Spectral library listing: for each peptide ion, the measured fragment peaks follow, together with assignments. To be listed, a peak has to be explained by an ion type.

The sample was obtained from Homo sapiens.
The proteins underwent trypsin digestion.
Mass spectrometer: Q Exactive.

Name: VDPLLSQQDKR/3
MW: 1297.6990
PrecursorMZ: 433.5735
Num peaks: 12
158.09 4 y1-NH3
175.12 30 y1
187.11 13 a2
215.10 11 b2
303.21 31 y2
546.30 9 y4
674.36 6 y5
744.36 6 y6-NH3
761.39 60 y6
874.47 100 y7
987.56 35 y8
1084.61 77 y9
Match probability: 99%

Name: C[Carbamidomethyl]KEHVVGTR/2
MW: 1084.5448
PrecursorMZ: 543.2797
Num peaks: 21
175.12 4 y1
267.11 1 int(EH)
271.12 4 b2-H2O
272.10 5 b2-NH3
289.13 5 b2
333.19 7 y3
366.18 1 int(EHV)
400.16 1 b3-H2O
418.17 6 b3
432.26 13 y4
531.32 13 y5
534.27 6 precursor-H2O^2+
555.23 3 b4
626.31 2 a5
654.30 4 b5
668.38 33 y6
753.37 2 b6
779.42 2 y7-H2O
797.43 35 y7
925.52 7 y8
1085.55 100 precursor
Match probability: 99%

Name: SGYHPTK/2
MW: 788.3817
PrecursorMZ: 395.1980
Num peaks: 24
145.06 10 b2
147.11 25 y1
171.11 5 int(PT-CO)
199.11 10 int(PT)
230.15 5 y2-H2O
235.12 30 int(HP)
241.64 6 y4^2+
248.16 16 y2
301.13 11 int(YH)
327.20 13 y3-H2O
336.17 3 int(HPT)
345.21 100 y3
358.15 15 int(GYH)
417.19 30 a4
427.17 2 b4-H2O
445.18 29 b4
464.26 27 y4-H2O
482.27 24 y4
514.24 1 a5
542.24 3 b5
625.27 3 b6-H2O
643.28 5 b6
645.33 28 y5
702.36 48 y6
Match probability: 99%

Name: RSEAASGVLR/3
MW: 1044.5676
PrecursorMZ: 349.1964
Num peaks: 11
175.12 72 y1
288.20 44 y2
373.18 38 b3
387.27 17 y3
416.22 17 a4
444.22 100 b4
444.29 57 y4
487.26 20 a5
513.31 28 y5-H2O
515.26 37 b5
531.32 62 y5
Match probability: 99%